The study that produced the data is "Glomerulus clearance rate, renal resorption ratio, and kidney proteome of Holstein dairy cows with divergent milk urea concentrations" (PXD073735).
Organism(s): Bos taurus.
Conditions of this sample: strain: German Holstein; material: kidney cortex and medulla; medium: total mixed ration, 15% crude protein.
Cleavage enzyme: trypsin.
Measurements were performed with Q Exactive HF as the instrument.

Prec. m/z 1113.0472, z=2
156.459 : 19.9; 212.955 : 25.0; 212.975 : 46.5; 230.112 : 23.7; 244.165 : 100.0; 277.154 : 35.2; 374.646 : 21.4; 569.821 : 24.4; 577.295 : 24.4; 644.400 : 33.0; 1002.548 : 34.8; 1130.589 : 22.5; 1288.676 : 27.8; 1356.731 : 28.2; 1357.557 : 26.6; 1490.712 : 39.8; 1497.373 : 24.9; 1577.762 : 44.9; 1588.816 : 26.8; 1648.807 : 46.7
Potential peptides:
#1 IYTQAASSDSAQGSDVSLTVPK: 90%
Calculated monoisotopic mass: 2224.0859 Da | Error: -2.7 ppm | Bond coverage: 9 of 21 | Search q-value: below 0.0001 | Measured neutral mass: 2224.080 Da | Stretches of unproven order: I1-Y2, T3-A5, S8-D9, S10-A11, G13-V16, S17-V20, P21-K22
Identified fragments: y(2) 244.165; y(17) 1648.807; y(16) 1577.762; y(15) 1490.712; b(2) 277.154; y(10) 1002.548; y(6) 644.400; y(13) 1288.676; b(5) 577.295; internal TQ 230.112; y(11) 1130.589